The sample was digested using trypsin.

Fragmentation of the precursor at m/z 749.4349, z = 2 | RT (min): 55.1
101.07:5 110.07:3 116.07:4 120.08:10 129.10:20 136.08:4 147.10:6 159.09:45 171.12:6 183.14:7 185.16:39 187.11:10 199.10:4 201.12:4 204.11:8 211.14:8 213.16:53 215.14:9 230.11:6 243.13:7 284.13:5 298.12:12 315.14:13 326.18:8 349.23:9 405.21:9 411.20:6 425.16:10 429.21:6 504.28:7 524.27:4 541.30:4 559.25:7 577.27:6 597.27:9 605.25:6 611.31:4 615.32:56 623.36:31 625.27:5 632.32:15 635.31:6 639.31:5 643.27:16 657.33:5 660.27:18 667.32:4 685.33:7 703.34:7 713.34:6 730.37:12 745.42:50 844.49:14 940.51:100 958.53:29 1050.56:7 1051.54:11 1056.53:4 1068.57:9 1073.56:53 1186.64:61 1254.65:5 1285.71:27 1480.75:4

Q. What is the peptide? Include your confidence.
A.
#1 VLVLDNVIQVTER [confident, 99%]

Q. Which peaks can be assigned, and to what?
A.
m/z 405.21: y3
m/z 504.28: y4
m/z 745.42: y6
m/z 844.49: y7
m/z 958.53: y8
m/z 1073.56: y9
m/z 1186.64: y10
m/z 1285.71: y11
m/z 213.16: b2
m/z 1056.53: y9-NH3
m/z 185.16: a2
m/z 201.12: VT internal
m/z 101.07: imm. Q

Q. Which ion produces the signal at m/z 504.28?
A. m/z 504.28: y4, the last 4 residues (VTER), charge 1+.

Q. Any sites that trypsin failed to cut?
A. No site was missed.

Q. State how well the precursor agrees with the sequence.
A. Taking 749.4354 as the calculated m/z, the error equals -0.7 ppm.